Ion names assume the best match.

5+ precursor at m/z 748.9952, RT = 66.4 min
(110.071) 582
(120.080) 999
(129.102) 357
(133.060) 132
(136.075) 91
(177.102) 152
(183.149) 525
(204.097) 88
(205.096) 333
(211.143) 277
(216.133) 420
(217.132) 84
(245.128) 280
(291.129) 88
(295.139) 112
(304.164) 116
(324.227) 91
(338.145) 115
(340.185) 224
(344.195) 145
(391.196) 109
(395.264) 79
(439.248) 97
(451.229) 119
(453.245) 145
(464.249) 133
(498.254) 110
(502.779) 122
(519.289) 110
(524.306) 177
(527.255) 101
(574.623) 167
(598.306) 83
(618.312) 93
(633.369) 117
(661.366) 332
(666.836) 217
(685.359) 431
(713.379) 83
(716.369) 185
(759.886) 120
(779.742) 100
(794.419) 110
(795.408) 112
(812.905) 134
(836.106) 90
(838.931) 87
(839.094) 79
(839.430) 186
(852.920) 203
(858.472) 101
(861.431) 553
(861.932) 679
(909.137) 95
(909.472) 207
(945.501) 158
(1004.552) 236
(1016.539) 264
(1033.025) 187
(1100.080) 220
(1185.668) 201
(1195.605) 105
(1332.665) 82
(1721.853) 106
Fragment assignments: 133.060 -> y1+, 204.097 -> y2+, 291.129 -> y3+, 527.255 -> y5+, 812.905 -> y15++, 1721.853 -> y16+, 861.431 -> y16++, 574.623 -> y16+++, 1033.025 -> y19++, 839.094 -> y23+++, 909.137 -> y25+++, 205.096 -> b2+, 304.164 -> b3+, 391.196 -> b4+, 519.289 -> b5+, 858.472 -> b8+, 945.501 -> b9+, 1016.539 -> b10+, 852.920 -> y16-NH3++, 464.249 -> b9-H2O++, 177.102 -> a2+, 183.149 -> int. PL-CO, 211.143 -> int. PL, 216.133 -> int. SK, 217.132 -> int. PF-CO, 245.128 -> int. PF, 324.227 -> int. PII, 338.145 -> int. AEH, 340.185 -> int. PLE, 344.195 -> int. PFV, 395.264 -> int. APII, 451.229 -> int. IAEH, 498.254 -> int. PLESA, 524.306 -> int. PIIAE, 661.366 -> int. PIIAEH, 110.071 -> Imm-H, 120.080 -> Imm-F, 136.075 -> Imm-Y, 839.430 -> y23+++ isotope, 861.932 -> y16++ isotope, 909.472 -> y25+++ isotope
Likeliest peptide: FGVSKPLESAPIIAEHPFVPPSAPTRPEVYHVSAN (strong)
Mods: none; Formula: C173H262N44O49; Calculated monoisotopic mass: 3739.9362 Da; Precursor error: +0.9 ppm; Backbone bonds with an ion: 15 of 34; Order taken from the database: F1-G2, P6-E8, P11-I12, I13-H16, P17-V19, P21-Y30, H31-V32

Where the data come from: The sample under study is from Homo sapiens. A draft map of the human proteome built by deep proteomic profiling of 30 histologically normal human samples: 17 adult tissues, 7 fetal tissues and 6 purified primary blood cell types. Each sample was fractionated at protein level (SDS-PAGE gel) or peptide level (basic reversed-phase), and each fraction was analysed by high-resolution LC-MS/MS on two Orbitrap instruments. Experimental condition: clinical group: histologically normal; time: adult; material: heart; extract: SDS-PAGE gel protein fractionation; method: gel fractionation, LTQ Orbitrap Elite; fraction: 04. The data were collected using HCD fragmentation.